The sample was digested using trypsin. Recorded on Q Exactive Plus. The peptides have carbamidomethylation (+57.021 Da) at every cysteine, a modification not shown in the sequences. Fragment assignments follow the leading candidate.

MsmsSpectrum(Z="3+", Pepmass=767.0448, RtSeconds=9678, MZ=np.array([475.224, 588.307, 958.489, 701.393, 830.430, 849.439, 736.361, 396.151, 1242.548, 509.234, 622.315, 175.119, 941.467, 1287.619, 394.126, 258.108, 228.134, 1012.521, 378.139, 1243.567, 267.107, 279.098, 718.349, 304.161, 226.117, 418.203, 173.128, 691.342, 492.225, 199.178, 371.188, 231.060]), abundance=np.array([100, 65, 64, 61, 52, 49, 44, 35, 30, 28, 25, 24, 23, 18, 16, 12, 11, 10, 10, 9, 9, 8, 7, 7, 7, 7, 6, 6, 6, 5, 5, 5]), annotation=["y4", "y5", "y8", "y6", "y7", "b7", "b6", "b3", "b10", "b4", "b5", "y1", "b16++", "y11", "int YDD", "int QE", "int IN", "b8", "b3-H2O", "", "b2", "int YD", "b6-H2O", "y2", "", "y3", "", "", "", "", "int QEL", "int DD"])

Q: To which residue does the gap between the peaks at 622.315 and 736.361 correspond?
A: Peak-to-peak difference 114.046; matches asparagine (N), residue mass 114.043.

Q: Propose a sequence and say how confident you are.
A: EHEIINLYDDVQELLGNER
Match probability: 0.99

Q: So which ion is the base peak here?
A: m/z 475.224 is identified as y4, representing the last 4 residues (GNER), charge 1+.

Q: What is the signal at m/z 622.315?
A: The peak at m/z 622.315 is b5: the first 5 residues (EHEII), charge 1+.

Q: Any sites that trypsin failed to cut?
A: No.

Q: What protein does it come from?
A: Merozoite surface protein 8 (PBANKA_1102200, A0A509ANJ5), residues 62 to 80.